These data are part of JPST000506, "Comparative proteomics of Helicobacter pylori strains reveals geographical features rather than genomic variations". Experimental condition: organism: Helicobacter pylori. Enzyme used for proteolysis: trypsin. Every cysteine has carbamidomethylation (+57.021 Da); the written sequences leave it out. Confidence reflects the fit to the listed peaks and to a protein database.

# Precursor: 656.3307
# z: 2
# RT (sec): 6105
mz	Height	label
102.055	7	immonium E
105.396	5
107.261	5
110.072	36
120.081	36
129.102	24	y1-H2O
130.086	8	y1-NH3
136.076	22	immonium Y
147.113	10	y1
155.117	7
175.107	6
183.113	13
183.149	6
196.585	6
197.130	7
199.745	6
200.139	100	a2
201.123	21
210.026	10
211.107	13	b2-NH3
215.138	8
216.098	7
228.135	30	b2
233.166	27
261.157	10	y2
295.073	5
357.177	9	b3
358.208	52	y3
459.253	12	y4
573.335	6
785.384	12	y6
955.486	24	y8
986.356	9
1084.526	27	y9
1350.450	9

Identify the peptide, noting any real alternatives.
NLEGIYYTPNK, near certain, 99%

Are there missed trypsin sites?
None present.